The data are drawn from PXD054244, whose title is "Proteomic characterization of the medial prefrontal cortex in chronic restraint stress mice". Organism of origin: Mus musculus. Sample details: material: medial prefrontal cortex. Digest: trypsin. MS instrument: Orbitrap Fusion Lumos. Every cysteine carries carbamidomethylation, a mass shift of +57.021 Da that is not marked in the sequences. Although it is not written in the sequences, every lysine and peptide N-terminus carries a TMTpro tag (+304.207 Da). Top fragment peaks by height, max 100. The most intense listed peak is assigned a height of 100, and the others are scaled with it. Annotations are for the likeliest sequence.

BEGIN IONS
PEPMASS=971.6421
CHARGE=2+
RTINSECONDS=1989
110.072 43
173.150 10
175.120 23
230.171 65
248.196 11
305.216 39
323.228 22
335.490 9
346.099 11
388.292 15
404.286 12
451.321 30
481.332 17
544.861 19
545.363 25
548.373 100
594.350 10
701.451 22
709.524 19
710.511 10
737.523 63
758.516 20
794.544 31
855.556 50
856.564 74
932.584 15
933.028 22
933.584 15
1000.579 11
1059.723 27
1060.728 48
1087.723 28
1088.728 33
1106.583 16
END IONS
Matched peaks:
mz,ion
548.373,y2
737.523,b1
855.556,y5
305.216,whole tag
1088.728,b5 M+1
794.544,b2
451.321,y1
1087.723,b5
1059.723,a5
758.516,y4
709.524,a1
Candidates, best first: {"KGPPVPPLPK": 0.99}
Modifications: only the fixed ones
Chemical formula: C74[13C]21H159N15[15N]6O20
Calculated monoisotopic mass: 1941.2597 Da
Mass error: +5.1 ppm
Intensity explained: 46%
Backbone bonds with an ion: 6 of 9
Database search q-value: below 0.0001
Order not fixed by the main ion series: P3-V5, P7-L8